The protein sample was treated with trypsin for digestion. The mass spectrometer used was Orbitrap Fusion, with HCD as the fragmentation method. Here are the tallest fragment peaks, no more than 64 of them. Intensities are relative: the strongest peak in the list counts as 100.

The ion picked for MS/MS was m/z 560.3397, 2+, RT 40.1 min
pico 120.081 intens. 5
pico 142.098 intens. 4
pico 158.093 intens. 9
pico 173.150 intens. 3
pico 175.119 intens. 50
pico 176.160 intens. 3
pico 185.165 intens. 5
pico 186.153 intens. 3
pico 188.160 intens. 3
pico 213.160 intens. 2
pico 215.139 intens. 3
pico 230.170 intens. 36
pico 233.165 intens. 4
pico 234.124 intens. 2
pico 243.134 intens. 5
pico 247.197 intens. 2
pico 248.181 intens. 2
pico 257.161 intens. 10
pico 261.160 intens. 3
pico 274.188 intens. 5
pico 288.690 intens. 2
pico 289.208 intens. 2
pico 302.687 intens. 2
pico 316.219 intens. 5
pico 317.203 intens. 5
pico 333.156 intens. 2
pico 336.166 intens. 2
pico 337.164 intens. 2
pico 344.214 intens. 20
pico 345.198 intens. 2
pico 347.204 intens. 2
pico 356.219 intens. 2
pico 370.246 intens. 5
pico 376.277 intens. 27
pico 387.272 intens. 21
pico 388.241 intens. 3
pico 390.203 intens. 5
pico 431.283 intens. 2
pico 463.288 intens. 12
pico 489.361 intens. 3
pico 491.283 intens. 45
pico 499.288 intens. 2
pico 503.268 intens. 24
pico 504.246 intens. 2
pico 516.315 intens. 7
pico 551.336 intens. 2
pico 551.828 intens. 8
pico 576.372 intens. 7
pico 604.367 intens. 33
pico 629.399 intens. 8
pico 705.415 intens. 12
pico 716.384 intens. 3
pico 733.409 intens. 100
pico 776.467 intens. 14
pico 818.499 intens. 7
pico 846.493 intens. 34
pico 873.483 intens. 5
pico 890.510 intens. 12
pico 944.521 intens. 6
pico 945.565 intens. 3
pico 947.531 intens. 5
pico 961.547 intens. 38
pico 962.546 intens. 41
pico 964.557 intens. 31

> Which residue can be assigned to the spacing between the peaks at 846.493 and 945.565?
The spacing comes out at 99.072. That corresponds to valine (V), residue mass 99.068.

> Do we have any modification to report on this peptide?
Yes. To be listed: a TMT 6/10/11-plex tag on the N-terminus.

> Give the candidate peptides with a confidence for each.
(tmt)-NFIELVR (99%)

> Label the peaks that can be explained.
b4 at 733.409; y1 at 175.119; b2 at 491.283; tag ion at 230.170; b5 at 846.493; b3 at 604.367; y3 at 387.272; b1 at 344.214; y6 at 776.467; a2 at 463.288; a4 at 705.415; y2-NH3 at 257.161; y1-NH3 at 158.093; parent-NH3^2 at 551.828; y5 at 629.399; a5 at 818.499; y4 at 516.315; a3 at 576.372; a1 at 316.219; y2 at 274.188; int. FIE at 390.203; int. IE at 243.134; y3-NH3 at 370.246; imm. F at 120.081; int. LV-CO at 185.165; int. FI-CO at 233.165; b4-NH3 at 716.384; b6 at 945.565; int. IE-CO at 215.139; int. FI at 261.160; int. IEL at 356.219; int. LV at 213.160; parent-H2O^2 at 551.336; y4-NH3 at 499.288

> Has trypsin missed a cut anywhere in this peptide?
No missed sites.